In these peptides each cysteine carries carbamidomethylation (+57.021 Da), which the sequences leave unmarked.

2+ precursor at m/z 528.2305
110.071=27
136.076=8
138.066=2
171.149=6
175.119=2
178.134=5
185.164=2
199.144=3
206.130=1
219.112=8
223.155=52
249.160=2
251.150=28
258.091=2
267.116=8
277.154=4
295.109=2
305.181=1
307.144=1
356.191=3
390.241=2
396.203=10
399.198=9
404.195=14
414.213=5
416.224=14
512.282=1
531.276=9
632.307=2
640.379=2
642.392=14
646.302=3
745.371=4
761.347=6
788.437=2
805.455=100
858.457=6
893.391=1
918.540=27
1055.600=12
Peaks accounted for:
Imm-Y	136.076
a(2)+	267.116
b(2)+	295.109
y(2)+	307.144
y(3)+	404.195
y(5)+	632.307
y(6)+	761.347
Best match: YMELDPCK (confidence 0.90)
Modified residues: only the fixed ones; Elemental formula: C45H70N10O15S2; Theoretical neutral mass: 1054.4464 Da; Bonds covered: 4 of 7; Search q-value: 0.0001; Precursor neutral mass: 1054.446 Da; Order not fixed by the main ion series: Y1-M2, L4-D5, C7-K8

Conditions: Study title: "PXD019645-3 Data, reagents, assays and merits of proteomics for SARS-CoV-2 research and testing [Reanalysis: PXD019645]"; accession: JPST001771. Sample details: material: cells. Peptides were produced with trypsin as the protease. The data come from Orbitrap Fusion Lumos.